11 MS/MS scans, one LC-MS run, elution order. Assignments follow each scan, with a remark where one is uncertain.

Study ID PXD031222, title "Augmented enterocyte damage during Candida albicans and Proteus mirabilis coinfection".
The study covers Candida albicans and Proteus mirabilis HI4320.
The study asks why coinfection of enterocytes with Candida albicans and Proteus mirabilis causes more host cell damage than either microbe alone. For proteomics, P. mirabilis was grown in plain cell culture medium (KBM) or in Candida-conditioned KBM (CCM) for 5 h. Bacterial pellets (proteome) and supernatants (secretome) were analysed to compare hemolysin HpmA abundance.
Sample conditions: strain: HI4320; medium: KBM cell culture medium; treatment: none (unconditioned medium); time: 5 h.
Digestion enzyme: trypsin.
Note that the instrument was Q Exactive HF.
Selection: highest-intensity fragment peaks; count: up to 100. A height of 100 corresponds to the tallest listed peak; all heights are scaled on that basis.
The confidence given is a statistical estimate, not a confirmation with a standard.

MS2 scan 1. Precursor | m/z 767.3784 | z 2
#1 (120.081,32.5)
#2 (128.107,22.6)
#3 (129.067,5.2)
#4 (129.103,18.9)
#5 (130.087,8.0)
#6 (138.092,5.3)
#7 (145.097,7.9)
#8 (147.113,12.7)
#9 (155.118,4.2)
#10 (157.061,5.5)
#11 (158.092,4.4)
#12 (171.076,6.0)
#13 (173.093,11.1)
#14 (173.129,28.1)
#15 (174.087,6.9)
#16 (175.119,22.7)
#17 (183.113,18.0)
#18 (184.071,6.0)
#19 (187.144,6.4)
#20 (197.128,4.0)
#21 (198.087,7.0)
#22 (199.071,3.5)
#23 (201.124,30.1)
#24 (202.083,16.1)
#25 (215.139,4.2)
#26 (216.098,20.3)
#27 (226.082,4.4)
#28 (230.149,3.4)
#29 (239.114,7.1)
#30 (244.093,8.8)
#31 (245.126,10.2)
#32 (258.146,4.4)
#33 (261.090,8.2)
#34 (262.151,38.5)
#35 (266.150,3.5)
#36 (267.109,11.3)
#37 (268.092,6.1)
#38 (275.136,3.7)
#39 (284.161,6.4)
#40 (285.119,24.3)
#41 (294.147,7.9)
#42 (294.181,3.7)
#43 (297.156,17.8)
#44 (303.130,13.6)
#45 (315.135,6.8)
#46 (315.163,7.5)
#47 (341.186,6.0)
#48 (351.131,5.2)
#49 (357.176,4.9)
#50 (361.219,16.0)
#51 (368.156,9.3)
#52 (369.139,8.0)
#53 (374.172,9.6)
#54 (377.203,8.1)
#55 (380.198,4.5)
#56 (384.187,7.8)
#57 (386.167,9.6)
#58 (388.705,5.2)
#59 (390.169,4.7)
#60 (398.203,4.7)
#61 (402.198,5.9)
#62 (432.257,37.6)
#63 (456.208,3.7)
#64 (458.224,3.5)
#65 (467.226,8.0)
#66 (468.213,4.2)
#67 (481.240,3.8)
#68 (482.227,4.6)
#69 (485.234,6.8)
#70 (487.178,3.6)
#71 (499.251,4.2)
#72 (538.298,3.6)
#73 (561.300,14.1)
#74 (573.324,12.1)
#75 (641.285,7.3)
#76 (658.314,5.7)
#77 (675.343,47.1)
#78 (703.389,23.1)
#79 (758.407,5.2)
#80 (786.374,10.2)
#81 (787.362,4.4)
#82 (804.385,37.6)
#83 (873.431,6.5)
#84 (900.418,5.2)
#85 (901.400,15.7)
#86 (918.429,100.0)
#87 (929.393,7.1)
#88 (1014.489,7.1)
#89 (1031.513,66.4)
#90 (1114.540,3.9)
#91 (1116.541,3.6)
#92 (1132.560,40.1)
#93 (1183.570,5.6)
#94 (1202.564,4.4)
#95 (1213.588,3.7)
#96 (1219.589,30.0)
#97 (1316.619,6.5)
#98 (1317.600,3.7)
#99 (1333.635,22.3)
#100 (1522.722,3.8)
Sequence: VTNSTLNENEAVSR
Assignment confidence: near certain, 99%
Alternatives: none in contention
Mods: none
Share of listed intensity explained: 67%
Precursor neutral mass: 1532.742 Da
Explained peaks:
175.119  y1 +R
262.151  y2 +S
361.219  y3 +V
432.257  y4 +A
561.300  y5 +E
675.343  y6 +N
804.385  y7 +E
918.429  y8 +N
1031.513  y9 +L
1132.560  y10 +T
1219.589  y11 +S
1333.635  y12 +N
201.124  b2 +VT
315.163  b3 +N
402.198  b4 +S
158.092  y1-17
245.126  y2-17
658.314  y6-17
786.374  y7-18
787.362  y7-17
900.418  y8-18
901.400  y8-17
1014.489  y9-17
1114.540  y10-18
1202.564  y11-17
1316.619  y12-17
183.113  b2-18
297.156  b3-18
384.187  b4-18
485.234  b5-18
173.129  a2
174.087  NS-28 internal
184.071  NS-18 internal
187.144  TL-28 internal
197.128  TL-18 internal
198.087  TN-18 internal
202.083  NS internal
215.139  TL internal
216.098  TN internal
226.082  NE-18 internal
244.093  NE internal
258.146  AVS internal
285.119  TNS-18 internal
303.130  TNS internal
357.176  LNE internal
458.224  TLNE internal
487.178  NENE internal

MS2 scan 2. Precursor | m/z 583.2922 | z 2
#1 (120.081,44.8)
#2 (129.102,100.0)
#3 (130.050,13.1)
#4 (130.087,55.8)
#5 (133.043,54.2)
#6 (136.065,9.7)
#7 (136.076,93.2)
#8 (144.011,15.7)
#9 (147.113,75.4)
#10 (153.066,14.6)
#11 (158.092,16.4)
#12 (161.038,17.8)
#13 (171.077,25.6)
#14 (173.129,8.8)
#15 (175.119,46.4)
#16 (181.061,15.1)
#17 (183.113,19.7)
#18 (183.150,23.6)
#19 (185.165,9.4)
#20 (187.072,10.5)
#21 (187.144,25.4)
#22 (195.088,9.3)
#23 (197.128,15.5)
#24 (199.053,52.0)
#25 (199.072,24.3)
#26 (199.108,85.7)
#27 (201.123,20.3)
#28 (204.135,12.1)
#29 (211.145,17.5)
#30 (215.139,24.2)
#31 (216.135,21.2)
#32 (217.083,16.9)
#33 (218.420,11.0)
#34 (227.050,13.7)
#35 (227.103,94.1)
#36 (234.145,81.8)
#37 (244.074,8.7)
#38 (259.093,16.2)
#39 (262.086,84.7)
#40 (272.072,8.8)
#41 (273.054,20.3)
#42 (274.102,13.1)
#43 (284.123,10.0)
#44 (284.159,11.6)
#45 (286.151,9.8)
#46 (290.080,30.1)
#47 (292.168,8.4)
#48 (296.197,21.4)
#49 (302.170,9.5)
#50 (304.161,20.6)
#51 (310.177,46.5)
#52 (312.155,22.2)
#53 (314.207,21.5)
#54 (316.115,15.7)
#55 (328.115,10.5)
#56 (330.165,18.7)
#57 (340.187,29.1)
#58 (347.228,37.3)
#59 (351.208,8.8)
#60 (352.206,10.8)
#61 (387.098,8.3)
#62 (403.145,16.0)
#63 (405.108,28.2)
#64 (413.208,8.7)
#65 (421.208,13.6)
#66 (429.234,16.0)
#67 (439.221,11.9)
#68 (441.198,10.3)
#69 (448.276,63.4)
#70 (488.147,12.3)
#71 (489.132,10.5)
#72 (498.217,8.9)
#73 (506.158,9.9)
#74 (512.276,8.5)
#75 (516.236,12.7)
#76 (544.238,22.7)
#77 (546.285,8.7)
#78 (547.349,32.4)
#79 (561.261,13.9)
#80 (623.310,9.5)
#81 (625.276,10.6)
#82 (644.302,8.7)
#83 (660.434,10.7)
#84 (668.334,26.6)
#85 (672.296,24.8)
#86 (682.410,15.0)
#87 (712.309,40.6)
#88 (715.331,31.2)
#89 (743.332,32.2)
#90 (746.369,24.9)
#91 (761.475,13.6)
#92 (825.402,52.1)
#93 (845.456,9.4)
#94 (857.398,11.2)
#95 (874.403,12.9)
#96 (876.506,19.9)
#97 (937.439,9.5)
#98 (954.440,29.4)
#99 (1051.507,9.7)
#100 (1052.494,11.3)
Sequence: C(cam)EDTLVTLSK
Assignment confidence: near certain, 99%
Alternatives: none in contention
Mods: carbamidomethylation on C1
Share of listed intensity explained: 36%
Precursor neutral mass: 1164.570 Da
Explained peaks:
147.113  y1 +K
234.145  y2 +S
347.228  y3 +L
448.276  y4 +T
547.349  y5 +V
660.434  y6 +L
761.475  y7 +T
876.506  y8 +D
290.080  b2 +C(cam)E
405.108  b3 +D
506.158  b4 +T
129.102  y1-18
130.087  y1-17
216.135  y2-18
272.072  b2-18
387.098  b3-18
488.147  b4-18
133.043  a1
262.086  a2
284.159  TLS-18 internal
296.197  TLV-18 internal
302.170  TLS internal
312.155  DTL-18 internal
314.207  TLV internal
330.165  DTL internal
429.234  DTLV internal
Probable co-eluting peptide: REEEQAMQAEIEER, 3+, precursor 583.27. Ions: y1 175.119, b2 286.151, y2 304.161, b4 544.238, y4 546.285, b5 672.296, b6 743.332, y6 746.369

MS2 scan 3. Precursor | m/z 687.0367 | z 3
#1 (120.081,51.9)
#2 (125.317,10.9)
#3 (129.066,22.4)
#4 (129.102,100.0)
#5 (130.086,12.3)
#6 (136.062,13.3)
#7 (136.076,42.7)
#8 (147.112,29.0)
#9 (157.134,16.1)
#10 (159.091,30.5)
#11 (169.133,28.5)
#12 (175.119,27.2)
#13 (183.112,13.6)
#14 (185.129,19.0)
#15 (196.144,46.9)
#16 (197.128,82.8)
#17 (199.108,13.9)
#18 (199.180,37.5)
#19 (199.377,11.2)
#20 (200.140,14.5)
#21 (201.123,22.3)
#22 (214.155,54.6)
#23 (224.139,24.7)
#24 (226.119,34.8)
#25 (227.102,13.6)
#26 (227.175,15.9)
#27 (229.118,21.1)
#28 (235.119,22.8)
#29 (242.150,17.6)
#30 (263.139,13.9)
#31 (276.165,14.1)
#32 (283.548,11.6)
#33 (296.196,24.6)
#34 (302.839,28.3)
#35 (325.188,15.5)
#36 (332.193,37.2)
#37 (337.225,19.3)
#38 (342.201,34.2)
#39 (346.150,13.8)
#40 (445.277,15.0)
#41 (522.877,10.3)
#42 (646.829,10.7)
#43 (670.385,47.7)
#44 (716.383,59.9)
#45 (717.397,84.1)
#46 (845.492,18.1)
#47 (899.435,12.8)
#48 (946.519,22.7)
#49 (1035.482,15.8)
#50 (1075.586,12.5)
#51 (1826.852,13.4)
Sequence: QIIIAIDAGHGGQDPGAIGQK
Assignment confidence: very likely, 90%
Alternatives: none in contention
Mods: none
Share of listed intensity explained: 27%
Precursor neutral mass: 2058.088 Da
Explained peaks:
147.112  y1 +K
332.193  y3 +GQ
445.277  y4 +I
670.385  y7 +PGA
646.829  y14^2
242.150  b2 +QI
129.102  y1-18
130.086  y1-17
224.139  b2-18
337.225  b3-18
214.155  a2

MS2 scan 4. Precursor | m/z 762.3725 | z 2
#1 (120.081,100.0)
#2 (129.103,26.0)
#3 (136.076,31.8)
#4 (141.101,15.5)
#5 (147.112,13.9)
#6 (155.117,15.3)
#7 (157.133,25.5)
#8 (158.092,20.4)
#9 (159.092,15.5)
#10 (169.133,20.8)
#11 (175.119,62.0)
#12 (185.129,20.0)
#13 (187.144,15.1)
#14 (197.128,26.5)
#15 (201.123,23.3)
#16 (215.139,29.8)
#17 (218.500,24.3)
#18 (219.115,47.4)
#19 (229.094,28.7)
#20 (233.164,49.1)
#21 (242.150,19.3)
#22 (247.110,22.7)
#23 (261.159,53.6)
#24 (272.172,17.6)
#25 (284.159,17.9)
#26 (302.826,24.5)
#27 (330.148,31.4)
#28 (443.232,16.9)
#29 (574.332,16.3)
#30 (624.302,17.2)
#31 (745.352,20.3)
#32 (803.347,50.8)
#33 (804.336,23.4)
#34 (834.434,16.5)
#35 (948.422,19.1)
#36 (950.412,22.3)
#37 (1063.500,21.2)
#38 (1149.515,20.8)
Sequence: M(ox)VTLLFPAC(cam)GENR
Assignment confidence: very likely, 90%
Alternatives: none in contention
Mods: oxidation on M1 and carbamidomethylation on C9
Share of listed intensity explained: 41%
Precursor neutral mass: 1522.730 Da
Explained peaks:
175.119  y1 +R
803.347  y7
950.412  y8 +F
1063.500  y9 +L
247.110  b2 +M(ox)V
574.332  b5 +TLL
158.092  y1-17
284.159  b3-64
330.148  b3-18
443.232  b4-18
219.115  a2
120.081  Imm-F

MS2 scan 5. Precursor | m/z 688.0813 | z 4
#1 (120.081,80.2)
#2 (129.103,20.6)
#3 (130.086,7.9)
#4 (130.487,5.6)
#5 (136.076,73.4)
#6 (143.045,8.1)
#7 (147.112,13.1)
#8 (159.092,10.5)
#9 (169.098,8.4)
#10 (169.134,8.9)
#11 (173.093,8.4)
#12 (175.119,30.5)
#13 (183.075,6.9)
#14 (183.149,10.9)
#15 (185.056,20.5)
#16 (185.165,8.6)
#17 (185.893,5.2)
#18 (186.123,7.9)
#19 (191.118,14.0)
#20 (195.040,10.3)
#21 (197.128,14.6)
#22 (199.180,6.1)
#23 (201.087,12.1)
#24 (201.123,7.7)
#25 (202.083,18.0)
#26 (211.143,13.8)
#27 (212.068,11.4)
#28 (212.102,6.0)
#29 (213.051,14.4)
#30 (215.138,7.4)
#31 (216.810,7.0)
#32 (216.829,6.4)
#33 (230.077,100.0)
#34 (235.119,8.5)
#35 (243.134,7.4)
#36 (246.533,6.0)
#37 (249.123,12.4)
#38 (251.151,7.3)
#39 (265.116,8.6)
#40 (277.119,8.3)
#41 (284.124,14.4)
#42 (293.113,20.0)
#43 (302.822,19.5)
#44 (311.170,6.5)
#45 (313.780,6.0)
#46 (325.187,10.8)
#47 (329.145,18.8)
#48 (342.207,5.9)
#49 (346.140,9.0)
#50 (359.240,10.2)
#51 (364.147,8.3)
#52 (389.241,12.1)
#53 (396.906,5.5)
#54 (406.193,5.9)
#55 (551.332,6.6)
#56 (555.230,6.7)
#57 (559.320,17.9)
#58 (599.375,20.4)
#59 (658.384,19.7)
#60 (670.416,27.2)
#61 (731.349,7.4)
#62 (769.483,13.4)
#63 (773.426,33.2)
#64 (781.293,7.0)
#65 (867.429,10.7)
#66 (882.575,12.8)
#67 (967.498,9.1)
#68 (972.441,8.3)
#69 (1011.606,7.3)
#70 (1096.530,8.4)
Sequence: DNVAFSC(cam)GIHPLNLDEGHDVAELAR
Assignment confidence: very likely, 90%
Alternatives: none in contention
Mods: carbamidomethylation on C7
Share of listed intensity explained: 35%
Precursor neutral mass: 2748.296 Da
Explained peaks:
175.119  y1 +R
359.240  y3 +LA
559.320  y5 +AE
658.384  y6 +V
967.498  y9 +GHD
1096.530  y10 +E
230.077  b2 +DN
329.145  b3 +V
212.068  b2-18
213.051  b2-17
202.083  a2
325.187  PLN internal
120.081  Imm-F
Probable co-eluting peptide: EAYELVAPILEK, 2+, precursor 687.88. Ions: y1 147.112, b2 201.087, b3 364.147, y3 389.241, y5 599.375, y6 670.416, y7 769.483, y9 1011.606

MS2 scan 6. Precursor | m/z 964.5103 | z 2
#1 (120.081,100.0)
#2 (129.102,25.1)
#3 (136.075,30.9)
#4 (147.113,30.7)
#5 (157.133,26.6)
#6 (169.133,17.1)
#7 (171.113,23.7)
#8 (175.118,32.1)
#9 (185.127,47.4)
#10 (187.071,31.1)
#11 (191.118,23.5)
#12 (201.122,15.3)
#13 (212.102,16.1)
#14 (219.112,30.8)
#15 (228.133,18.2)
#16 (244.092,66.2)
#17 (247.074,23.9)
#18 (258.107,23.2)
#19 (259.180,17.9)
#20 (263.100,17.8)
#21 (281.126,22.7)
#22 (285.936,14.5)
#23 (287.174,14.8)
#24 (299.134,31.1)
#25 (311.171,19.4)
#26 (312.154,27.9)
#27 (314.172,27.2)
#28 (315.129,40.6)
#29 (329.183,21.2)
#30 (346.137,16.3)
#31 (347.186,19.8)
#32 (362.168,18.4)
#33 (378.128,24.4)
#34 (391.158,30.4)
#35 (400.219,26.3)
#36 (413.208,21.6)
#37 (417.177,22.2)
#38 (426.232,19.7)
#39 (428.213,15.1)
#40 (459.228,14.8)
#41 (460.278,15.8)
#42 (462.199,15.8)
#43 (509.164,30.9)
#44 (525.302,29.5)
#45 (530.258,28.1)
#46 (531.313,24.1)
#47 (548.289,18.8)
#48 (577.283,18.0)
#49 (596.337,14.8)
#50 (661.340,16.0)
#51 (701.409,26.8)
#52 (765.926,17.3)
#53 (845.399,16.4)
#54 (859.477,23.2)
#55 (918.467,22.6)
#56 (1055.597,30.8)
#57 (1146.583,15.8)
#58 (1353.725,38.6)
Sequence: FAGDALPSNPVASAVAIAEK
Assignment confidence: near certain, 99%
Alternatives: none in contention
Mods: none
Share of listed intensity explained: 45%
Precursor neutral mass: 1927.006 Da
Explained peaks:
147.113  y1 +K
347.186  y3 +AE
460.278  y4 +I
531.313  y5 +A
701.409  y7 +AV
859.477  y9 +AS
1055.597  y11 +PV
1353.725  y14 +PSN
219.112  b2 +FA
391.158  b4 +GD
462.199  b5 +A
129.102  y1-18
329.183  y3-18
191.118  a2
244.092  AGD internal
299.134  PSN internal
311.171  NPV internal
315.129  AGDA internal
426.232  PVASA internal
525.302  PVASAV internal
120.081  Imm-F

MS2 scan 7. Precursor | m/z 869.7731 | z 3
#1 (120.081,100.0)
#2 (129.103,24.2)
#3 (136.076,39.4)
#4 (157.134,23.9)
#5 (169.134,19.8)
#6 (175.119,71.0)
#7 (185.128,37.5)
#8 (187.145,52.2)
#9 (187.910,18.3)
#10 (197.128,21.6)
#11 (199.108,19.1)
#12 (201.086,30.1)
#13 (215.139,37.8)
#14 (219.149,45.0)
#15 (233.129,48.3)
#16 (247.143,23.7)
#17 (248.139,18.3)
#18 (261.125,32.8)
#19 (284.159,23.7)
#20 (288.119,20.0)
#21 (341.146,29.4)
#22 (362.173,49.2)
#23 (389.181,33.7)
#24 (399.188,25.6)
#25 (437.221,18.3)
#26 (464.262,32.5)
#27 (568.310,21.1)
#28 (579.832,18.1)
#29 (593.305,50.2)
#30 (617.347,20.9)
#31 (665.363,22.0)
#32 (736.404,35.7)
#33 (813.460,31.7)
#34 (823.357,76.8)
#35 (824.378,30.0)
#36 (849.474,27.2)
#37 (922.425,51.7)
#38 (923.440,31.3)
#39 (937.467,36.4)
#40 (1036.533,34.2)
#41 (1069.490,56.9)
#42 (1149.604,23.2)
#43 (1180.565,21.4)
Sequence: LAAETLHLLTSPYQFVDDEAAFR
Assignment confidence: very likely, 90%
Alternatives: none in contention
Mods: none
Share of listed intensity explained: 66%
Precursor neutral mass: 2606.297 Da
Explained peaks:
175.119  y1 +R
464.262  y4 +AAF
593.305  y5 +E
823.357  y7 +DD
922.425  y8 +V
1069.490  y9 +F
185.128  b2 +LA
736.404  b7
849.474  b8 +L
157.134  a2
187.145  TL-28 internal
197.128  TL-18 internal
201.086  AE internal
215.139  TL internal
219.149  FV-28 internal
233.129  PY-28 internal
247.143  FV internal
261.125  PY internal
362.173  FVD internal
389.181  PYQ internal
120.081  Imm-F
136.076  Imm-Y

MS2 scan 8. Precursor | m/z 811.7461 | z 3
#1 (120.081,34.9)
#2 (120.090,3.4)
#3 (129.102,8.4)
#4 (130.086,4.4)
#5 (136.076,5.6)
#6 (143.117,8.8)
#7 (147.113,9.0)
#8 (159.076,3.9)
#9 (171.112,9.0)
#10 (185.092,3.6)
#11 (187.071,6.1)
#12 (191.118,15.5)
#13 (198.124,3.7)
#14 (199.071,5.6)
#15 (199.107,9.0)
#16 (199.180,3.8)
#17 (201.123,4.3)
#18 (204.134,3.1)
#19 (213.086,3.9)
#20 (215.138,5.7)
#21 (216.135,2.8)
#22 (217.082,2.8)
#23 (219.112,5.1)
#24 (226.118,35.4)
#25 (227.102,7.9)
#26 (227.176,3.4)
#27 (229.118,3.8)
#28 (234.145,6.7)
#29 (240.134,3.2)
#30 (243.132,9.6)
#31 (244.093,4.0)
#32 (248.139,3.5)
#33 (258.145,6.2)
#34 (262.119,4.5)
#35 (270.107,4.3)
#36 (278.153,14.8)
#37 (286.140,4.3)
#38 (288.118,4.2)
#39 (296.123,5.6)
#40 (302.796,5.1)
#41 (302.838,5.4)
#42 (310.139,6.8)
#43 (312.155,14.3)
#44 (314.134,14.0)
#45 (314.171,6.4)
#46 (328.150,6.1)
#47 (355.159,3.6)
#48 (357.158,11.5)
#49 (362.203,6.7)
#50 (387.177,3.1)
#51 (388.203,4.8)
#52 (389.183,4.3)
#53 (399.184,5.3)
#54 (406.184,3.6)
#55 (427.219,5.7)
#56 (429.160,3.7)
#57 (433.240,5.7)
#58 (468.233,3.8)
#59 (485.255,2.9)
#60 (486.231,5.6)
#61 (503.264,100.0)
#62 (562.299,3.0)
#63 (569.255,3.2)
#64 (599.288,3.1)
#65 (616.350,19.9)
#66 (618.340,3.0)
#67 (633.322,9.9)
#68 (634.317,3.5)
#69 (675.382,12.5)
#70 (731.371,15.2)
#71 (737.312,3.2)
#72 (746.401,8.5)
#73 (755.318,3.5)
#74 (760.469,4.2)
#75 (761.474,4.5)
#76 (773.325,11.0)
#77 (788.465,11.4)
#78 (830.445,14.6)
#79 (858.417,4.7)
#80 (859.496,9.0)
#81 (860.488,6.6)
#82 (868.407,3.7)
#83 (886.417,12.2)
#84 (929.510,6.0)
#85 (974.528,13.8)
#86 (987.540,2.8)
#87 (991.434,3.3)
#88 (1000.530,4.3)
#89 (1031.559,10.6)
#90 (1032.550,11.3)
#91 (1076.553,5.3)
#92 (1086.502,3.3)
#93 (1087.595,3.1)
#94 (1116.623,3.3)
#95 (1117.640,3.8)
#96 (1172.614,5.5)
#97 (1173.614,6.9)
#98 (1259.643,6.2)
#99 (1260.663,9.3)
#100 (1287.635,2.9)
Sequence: AFPETASTEGIIESAVVDIPQMK
Assignment confidence: very likely, 90%
Alternatives: none in contention
Mods: none
Share of listed intensity explained: 41%
Precursor neutral mass: 2432.216 Da
Explained peaks:
147.113  y1 +K
278.153  y2 +M
503.264  y4 +PQ
616.350  y5 +I
731.371  y6 +D
830.445  y7 +V
929.510  y8 +V
219.112  b2 +AF
991.434  b10
129.102  y1-18
130.086  y1-17
388.203  y3-18
389.183  y3-17
485.255  y4-18
1086.502  b11-18
191.118  a2
240.134  SAV-18 internal
258.145  SAV internal
270.107  TEG-18 internal
288.118  TEG internal
310.139  PET-18 internal
314.171  VVD internal
328.150  PET internal
357.158  PQM internal
399.184  PETA internal
120.081  Imm-F
Probable co-eluting peptide: YRELLIADGIDPTDLLEAAGASK, 3+, precursor 811.09. Ions: y2 234.145, y4 362.203, y5 433.240, b4 562.299, y7 633.322, b5 675.382, y8 746.401, b6 788.465, b8 974.528, y12 1172.614, y13 1287.635

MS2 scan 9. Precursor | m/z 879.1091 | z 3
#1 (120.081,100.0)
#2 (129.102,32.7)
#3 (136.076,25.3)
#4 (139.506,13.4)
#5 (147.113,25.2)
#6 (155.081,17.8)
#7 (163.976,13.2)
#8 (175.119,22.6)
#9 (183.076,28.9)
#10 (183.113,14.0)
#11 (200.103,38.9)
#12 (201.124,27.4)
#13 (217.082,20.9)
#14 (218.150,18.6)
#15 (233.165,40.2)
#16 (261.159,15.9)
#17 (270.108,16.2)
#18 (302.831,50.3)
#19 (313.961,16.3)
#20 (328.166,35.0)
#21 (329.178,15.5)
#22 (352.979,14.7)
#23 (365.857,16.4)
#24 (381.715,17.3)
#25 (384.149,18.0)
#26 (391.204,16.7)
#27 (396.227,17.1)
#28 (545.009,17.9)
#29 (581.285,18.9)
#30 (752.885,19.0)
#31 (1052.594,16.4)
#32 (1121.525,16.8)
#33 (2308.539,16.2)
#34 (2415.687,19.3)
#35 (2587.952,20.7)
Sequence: AQQAGIPMVVNHVGGMFGLFFTDAK
Assignment confidence: toss-up, 60%
Alternatives: none in contention
Precursor neutral mass: 2634.305 Da
Explained peaks:
147.113  y1 +K
218.150  y2 +A
200.103  b2 +AQ
328.166  b3 +Q
129.102  y1-18
201.124  y2-17
183.076  b2-17
120.081  Imm-F

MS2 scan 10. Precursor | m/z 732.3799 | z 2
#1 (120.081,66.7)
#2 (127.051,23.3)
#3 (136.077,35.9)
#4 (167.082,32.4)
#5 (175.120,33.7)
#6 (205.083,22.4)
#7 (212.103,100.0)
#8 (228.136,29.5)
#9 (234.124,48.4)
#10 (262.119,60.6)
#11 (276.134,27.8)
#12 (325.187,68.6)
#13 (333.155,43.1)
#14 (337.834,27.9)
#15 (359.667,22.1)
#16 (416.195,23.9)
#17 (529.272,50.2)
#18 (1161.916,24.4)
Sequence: NFATLFQIPNLAD
Assignment confidence: very likely, 90%
Alternatives: none in contention
Mods: none
Share of listed intensity explained: 73%
Precursor neutral mass: 1462.745 Da
Explained peaks:
205.083  y2 +AD
529.272  y5 +PNL
262.119  b2 +NF
333.155  b3 +A
416.195  b4-18
234.124  a2
212.103  PN internal
228.136  NL internal
276.134  FQ internal
325.187  IPN internal
120.081  Imm-F

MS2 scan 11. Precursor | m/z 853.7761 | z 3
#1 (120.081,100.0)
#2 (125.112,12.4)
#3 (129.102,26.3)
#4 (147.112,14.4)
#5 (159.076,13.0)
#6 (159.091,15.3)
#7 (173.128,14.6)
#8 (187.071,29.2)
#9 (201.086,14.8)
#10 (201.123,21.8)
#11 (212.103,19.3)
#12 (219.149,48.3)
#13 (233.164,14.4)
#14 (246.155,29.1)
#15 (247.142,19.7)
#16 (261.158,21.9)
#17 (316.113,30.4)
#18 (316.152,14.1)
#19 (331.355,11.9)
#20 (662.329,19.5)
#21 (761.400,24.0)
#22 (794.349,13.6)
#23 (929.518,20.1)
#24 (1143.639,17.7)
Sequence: ADEVFLFQPPNIQWLVSDIAEK
Assignment confidence: toss-up, 60%
Alternatives: none in contention
Precursor neutral mass: 2558.306 Da
Explained peaks:
147.112  y1 +K
662.329  y6
761.400  y7 +V
187.071  b2 +AD
316.113  b3 +E
129.102  y1-18
159.076  a2
201.086  AE internal
212.103  PN internal
219.149  VF-28 internal
233.164  FL-28 internal
247.142  VF internal
261.158  FL internal
120.081  Imm-F
159.091  Imm-W